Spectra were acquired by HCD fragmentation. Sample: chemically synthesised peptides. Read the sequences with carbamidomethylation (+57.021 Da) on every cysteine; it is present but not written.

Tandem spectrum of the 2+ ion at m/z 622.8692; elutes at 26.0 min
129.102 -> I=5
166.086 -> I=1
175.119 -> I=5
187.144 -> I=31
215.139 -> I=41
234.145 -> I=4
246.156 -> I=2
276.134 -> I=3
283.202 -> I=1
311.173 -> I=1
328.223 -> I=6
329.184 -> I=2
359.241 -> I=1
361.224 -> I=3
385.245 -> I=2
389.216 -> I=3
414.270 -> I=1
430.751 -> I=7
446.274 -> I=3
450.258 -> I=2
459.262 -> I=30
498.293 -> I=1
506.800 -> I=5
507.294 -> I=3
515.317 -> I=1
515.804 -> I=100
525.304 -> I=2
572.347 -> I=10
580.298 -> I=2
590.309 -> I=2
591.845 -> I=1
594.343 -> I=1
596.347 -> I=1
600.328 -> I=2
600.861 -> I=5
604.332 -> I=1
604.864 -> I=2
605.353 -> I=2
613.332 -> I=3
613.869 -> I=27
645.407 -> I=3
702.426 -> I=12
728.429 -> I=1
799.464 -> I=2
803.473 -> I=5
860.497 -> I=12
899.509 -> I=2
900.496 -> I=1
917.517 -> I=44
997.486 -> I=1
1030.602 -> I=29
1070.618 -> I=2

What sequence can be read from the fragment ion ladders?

The 2+ precursor at m/z 622.8692 corresponds to a neutral mass of 1243.724 Da.

The y series is read from the C-terminus and starts from water plus a proton (19.018):
y1 175.119: +156.101 = R
y2 246.156: +71.037 = A
y3 359.241: +113.085 = L/I
y4 446.274: +87.033 = S
y6 645.407: +199.133 = a gap (could be A + K, in either order)
y7 702.426: +57.019 = G
y8 803.473: +101.047 = T
y9 860.497: +57.024 = G
y10 917.517: +57.020 = G
y11 1030.602: +113.085 = L/I
What is left from the last y ion to MH+: 214.13 = a gap (could be L/I + T, in either order)

b series read N-terminus first; origin at a proton (1.007):
b2 215.139: +214.132 = a gap (could be L/I + T, in either order)
b3 328.223: +113.084 = L/I
b4 385.245: +57.022 = G
b 728.429: +343.184 = unidentified residues
b 799.464: +71.035 = A
b 1070.618: +271.154 = unidentified residues
Last b -> MH+ - H2O (whole peptide): 156.10 = R

b 728.429 plus y 645.407 differs from the neutral mass plus two protons by 128.10 = K

Result: <214.132>LGGTGKASLAR, incomplete where a mass is shown. Mass does not tell L from I, so L stands for either.

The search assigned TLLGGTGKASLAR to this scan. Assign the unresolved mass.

Gap 214.132 -> TL (214.132)
Calculated mass 1243.725 Da; observed 1243.724 Da.

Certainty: high
Peak labels: y1 at 175.12; a2 at 187.14; b2 at 215.14; y2 at 246.16; b3 at 328.22; int(LGGT) at 329.18; y3 at 359.24; b4 at 385.25; y9^2 at 430.75; y4 at 446.27; y10-H2O^2 at 450.26; y10^2 at 459.26; y11-H2O^2 at 506.80; y11-NH3^2 at 507.29; y11^2 at 515.80; b6-H2O at 525.30; y12^2 at 572.35; prec-H2O^2 at 613.87; y6 at 645.41; y7 at 702.43; b8 at 728.43; b9 at 799.46; y8 at 803.47; y9 at 860.50; y10-H2O at 899.51; y10-NH3 at 900.50; y10 at 917.52; y11 at 1030.60; b12 at 1070.62